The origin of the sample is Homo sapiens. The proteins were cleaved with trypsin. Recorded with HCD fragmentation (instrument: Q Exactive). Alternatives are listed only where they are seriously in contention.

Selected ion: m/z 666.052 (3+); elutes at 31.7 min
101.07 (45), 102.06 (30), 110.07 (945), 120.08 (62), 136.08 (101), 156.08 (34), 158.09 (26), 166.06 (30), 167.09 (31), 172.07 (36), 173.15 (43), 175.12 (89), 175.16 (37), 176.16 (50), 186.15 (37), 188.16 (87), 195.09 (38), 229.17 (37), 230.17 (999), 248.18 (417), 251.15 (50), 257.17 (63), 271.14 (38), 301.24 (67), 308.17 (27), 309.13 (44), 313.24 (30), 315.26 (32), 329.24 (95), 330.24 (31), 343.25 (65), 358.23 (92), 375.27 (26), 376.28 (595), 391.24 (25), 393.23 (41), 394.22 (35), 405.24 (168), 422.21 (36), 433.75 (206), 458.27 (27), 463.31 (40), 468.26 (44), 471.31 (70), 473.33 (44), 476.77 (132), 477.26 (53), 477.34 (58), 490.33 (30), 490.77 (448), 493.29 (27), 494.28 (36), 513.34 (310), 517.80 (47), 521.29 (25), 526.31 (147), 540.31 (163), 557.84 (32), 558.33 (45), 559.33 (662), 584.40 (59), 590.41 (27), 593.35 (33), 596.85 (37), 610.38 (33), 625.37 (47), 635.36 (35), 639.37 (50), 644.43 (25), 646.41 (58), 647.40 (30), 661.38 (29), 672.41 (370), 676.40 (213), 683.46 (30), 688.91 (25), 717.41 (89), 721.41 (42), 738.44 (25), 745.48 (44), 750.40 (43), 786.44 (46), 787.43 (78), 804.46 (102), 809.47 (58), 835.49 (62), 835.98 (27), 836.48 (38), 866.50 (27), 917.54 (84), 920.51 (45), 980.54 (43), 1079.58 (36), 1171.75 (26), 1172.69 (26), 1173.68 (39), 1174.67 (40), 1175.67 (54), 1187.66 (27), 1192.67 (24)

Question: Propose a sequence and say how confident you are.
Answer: [TMT6plex]-LTDIHGNVLQYHK[TMT6plex] [near certain, 99%]

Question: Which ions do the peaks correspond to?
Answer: y1 376.28 | y2 513.34 | y2(2+) 257.17 | y3 676.40 | y4 804.46 | y5 917.54 | b1 343.25 | b3 559.33 | b4 672.41 | b5 809.47 | b5(2+) 405.24 | b6 866.50 | b6(2+) 433.75 | b7 980.54 | b7(2+) 490.77 | b8(2+) 540.31 | b9(2+) 596.85 | y4-NH3 787.43 | y4-NH3(2+) 394.22 | b9-H2O 1174.67 | b9-NH3 1175.67 | a1 315.26 | internal-HG-CO 167.09 | internal-GN 172.07 | internal-HG 195.09 | internal-IH 251.15 | internal-GNV 271.14 | internal-IHG 308.17 | internal-HGN 309.13 | internal-IHGN 422.21 | immonium Q 101.07 | immonium H 110.07 | immonium Y 136.08 | whole tag 230.17

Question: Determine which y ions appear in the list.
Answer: y1, y2, y3, y4 and y5.

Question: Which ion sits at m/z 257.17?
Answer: The ion at m/z 257.17 is y2(2+), corresponding to the last 2 residues (HK), charge 2+.